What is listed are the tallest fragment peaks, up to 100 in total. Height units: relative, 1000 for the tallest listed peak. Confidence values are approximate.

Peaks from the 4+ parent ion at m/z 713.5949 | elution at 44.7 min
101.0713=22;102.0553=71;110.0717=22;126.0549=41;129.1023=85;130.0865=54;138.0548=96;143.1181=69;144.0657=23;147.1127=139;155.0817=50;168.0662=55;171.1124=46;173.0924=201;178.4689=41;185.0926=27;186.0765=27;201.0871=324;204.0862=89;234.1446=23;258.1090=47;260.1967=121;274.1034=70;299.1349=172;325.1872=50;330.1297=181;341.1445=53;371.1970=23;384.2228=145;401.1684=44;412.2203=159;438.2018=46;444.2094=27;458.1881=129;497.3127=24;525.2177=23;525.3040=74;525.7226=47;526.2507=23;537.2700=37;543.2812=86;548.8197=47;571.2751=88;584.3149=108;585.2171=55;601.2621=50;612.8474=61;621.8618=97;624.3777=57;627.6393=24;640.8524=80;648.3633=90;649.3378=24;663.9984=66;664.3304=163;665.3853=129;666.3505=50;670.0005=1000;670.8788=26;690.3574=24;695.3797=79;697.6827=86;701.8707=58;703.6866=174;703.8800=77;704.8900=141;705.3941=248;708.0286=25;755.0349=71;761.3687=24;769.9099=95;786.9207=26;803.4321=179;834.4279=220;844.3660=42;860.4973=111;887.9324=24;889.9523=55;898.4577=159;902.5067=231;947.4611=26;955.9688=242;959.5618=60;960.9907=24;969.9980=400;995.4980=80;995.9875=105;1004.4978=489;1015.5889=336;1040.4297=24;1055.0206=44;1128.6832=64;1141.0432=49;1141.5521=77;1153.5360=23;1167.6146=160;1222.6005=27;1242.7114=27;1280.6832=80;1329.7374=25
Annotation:
101.0713	imm. Q
102.0553	imm. E
110.0717	imm. H
129.1023	y1-H2O
130.0865	y1-NH3
143.1181	internal-GI-CO
147.1127	y1
171.1124	internal-GI
173.0924	a2
201.0871	b2
234.1446	y2
258.1090	internal-QE
274.1034	internal-GDT
330.1297	b3
341.1445	internal-PN[Deamidated]Q
401.1684	b4
458.1881	b5
543.2812	a6
548.8197	y10^2
571.2751	b6
585.2171	internal-PN[Deamidated]QED
612.8474	y12^2
648.3633	y13^2
670.0005	y19^3
703.6866	y20^3
703.8800	y14-NH3^2
769.9099	y15^2
834.4279	y16^2
844.3660	b9
860.4973	y8
889.9523	y17-NH3^2
898.4577	y17^2
947.4611	y18-NH3^2
955.9688	y18^2
959.5618	y9
995.4980	y19-H2O^2
995.9875	y19-NH3^2
1004.4978	y19^2
1055.0206	y20^2
1141.0432	y22^2
1141.5521	y22^2 isotope
Best candidate: AEEAGIGDTPN[Deamidated]QEDQAAGHVTQARVASK
Estimated probability: 0.98
Formula: C116H187N37O47
Calculated mass: 2850.3380 Da
Explained intensity: 52%

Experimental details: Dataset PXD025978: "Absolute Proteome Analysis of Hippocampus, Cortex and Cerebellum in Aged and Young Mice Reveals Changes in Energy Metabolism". Organism(s): Mus musculus. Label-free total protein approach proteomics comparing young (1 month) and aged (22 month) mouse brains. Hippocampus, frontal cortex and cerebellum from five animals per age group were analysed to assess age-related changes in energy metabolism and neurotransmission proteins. Sample details: strain: C57BL/10J; extract: SDS lysate, MED FASP LysC and trypsin digest. The protein sample was treated with trypsin for digestion. Setup: Q Exactive HF, HCD.